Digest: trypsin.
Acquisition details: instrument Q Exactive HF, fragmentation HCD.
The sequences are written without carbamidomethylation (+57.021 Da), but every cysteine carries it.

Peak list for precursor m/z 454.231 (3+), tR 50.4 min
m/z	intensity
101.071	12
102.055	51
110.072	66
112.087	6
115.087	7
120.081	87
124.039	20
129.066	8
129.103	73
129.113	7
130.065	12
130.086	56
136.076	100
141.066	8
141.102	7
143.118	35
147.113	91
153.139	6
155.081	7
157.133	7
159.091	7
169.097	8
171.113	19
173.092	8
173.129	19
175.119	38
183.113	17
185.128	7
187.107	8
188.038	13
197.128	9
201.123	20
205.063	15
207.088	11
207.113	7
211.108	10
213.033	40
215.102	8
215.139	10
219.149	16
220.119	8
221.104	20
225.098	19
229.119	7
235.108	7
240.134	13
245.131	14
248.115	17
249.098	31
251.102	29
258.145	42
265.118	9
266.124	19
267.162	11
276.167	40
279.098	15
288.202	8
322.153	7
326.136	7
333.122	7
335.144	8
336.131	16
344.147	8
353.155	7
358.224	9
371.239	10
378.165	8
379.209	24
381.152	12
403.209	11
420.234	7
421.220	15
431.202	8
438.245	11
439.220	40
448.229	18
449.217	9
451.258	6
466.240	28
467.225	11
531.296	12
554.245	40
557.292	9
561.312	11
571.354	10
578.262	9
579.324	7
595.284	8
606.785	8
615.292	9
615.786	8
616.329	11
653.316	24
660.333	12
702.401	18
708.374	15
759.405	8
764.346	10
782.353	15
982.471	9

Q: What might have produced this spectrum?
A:
1) IQHSIEVDYEK	very strong, 99%

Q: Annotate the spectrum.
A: 147.113 (y1), 439.220 (y3), 554.245 (y4), 653.316 (y5), 782.353 (y6), 448.229 (y7++), 982.471 (y8), 379.209 (b3), 466.240 (b4), 579.324 (b5), 708.374 (b6), 129.103 (y1-H2O), 130.086 (y1-NH3), 258.145 (y2-H2O), 211.108 (y3-H2O++), 764.346 (y6-H2O), 615.292 (y10-H2O++), 615.786 (y10-NH3++), 449.217 (b4-NH3), 561.312 (b5-H2O), 438.245 (a4), 326.136 (int(EVD-H2O)), 335.144 (int(QHS-H2O)), 344.147 (int(EVD)), 353.155 (int(QHS)), 378.165 (int(VDY)), 467.225 (int(HSIE)), 101.071 (immonium Q), 102.055 (immonium E), 110.072 (immonium H), 136.076 (immonium Y)

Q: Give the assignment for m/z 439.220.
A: The m/z 439.220 peak is y3, meaning the last 3 residues (YEK), charge 1+.

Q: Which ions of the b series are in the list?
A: b3, b4, b5 and b6.

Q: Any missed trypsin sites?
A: Missed sites: 0.

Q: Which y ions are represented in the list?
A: y1, y3, y4, y5, y6, y7 and y8.